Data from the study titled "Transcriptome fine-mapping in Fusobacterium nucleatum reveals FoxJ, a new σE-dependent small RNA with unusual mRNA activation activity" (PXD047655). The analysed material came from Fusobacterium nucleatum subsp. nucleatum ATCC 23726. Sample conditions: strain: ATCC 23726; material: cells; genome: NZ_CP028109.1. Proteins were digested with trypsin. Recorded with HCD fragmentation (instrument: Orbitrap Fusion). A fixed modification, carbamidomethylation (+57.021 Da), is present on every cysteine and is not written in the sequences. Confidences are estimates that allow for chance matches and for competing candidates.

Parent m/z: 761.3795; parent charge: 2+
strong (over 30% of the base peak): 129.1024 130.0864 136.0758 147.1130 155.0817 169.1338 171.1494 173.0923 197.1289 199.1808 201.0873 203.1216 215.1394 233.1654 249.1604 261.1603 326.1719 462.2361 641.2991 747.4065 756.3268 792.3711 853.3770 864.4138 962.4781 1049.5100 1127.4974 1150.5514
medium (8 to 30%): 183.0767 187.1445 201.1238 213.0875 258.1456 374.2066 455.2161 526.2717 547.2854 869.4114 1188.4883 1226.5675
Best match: VVPVEELN[Deamidated]DFTMK (confidence 0.99)
Mods: deamidation on N8; Precursor error: +0.8 ppm; Explained intensity: 29%; Bond coverage: 7 of 12; Order taken from the database: V1-P3, F10-M12
Peak annotations:
* 147.1130 = y1
* 526.2717 = y4
* 641.2991 = y5
* 756.3268 = y6
* 869.4114 = y7
* 1127.4974 = y9
* 1226.5675 = y10
* 129.1024 = y1-H2O
* 130.0864 = y1-NH3
* 171.1494 = a2
* 326.1719 = int(PVE)
* 455.2161 = int(PVEE)